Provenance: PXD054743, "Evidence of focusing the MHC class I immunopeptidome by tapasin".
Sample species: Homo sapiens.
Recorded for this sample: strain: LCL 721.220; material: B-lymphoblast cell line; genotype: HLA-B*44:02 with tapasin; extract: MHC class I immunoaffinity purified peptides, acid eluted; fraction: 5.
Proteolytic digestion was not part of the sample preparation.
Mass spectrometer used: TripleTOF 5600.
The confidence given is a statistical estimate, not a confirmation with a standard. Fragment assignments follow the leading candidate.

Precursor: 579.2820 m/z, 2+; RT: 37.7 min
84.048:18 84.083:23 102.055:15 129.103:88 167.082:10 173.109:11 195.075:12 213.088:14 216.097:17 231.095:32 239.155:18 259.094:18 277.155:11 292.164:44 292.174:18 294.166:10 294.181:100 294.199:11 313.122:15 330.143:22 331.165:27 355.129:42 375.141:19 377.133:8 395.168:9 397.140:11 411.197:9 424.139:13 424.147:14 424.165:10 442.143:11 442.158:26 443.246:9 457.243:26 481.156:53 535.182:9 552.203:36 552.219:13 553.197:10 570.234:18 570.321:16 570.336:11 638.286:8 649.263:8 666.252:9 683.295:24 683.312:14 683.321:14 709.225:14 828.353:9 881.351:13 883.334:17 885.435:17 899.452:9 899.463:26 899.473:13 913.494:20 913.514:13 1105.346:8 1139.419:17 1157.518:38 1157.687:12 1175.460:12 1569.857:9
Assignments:
- a1+, 102.055
- a2+, 231.095
- b2+, 259.094
- y2-NH3+, 277.155
- y2+, 294.181
- int. NSQ, 330.143
- b3-H2O+, 355.129
- b4-H2O+, 442.158
- y3+, 457.243
- y4+, 570.336
- b6-H2O+, 683.295
- y7+, 899.463
Plausible peptides:
1. EENSQIYKF (99%)
Formula: C52H76N12O18; Monoisotopic mass: 1156.5401 Da; Precursor mass error: +8.1 ppm; Share of listed intensity explained: 29%; Residues whose order the peaks leave open: N3-Q5, K8-F9